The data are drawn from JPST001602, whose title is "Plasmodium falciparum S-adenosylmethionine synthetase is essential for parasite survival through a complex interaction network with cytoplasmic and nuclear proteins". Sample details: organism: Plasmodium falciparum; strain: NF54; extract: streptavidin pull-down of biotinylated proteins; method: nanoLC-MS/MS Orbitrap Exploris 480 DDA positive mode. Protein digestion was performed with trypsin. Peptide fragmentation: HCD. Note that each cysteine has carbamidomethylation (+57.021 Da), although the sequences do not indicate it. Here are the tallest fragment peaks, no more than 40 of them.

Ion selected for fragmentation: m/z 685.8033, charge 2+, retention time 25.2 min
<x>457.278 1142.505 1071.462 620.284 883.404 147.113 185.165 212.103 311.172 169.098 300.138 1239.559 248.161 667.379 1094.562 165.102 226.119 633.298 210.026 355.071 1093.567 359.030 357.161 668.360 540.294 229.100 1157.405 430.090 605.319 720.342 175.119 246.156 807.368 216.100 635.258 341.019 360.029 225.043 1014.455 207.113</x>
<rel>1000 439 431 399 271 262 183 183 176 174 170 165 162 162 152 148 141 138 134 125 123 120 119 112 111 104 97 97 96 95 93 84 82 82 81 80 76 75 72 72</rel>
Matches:
#1 MPAGMYDDELTK (prob. 99%)
Explained intensity: 45%
Observed mass: 1369.592 Da
Order not shown by the fragments: D8-L10
Fragment matches: {"147.113": "y1", "169.098": "internal PA", "226.119": "internal PAG", "229.100": "b2", "248.161": "y2", "300.138": "b3", "357.161": "b4", "605.319": "y5", "620.284": "y11++", "720.342": "y6", "883.404": "y7", "1014.455": "y8", "1071.462": "y9", "1142.505": "y10", "1239.559": "y11"}